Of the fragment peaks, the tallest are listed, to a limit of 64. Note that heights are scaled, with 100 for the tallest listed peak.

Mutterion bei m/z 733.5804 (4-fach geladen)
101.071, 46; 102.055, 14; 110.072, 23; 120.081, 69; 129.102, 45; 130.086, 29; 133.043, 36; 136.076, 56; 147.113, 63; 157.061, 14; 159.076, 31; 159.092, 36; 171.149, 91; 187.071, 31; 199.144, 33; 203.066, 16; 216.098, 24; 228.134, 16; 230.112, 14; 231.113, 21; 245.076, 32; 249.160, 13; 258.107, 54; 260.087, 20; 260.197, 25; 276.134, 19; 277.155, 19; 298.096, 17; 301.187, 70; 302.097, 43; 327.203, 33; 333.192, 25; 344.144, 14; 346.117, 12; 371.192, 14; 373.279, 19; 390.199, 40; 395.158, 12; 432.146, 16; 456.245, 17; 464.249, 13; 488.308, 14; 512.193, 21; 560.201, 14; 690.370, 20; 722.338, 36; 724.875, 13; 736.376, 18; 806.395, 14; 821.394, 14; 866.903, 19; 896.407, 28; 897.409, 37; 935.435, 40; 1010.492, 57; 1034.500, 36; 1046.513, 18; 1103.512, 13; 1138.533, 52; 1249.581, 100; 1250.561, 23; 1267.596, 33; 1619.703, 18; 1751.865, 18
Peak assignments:
101.071	Imm-Q
110.072	Imm-H
120.081	Imm-F
129.102	y1-H2O
130.086	y1-NH3
133.043	Imm-C(cam)
136.076	Imm-Y
147.113	y1
159.092	Imm-W
203.066	b2
260.087	b3
333.192	y2
1751.865	y14
Ranked matches: {"SDGYC[+57.0215]ANPPSMPDHNVMHFTQIVWK": "tentative, 60%"}
Measured neutral mass: 2930.292 Da

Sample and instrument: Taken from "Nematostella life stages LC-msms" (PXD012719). Sampled organism(s): Nematostella vectensis. Proteolytic enzyme: trypsin. Instrument of acquisition: Q Exactive. Where isotope peaks gave a fragment's charge, it was converted to its singly charged m/z.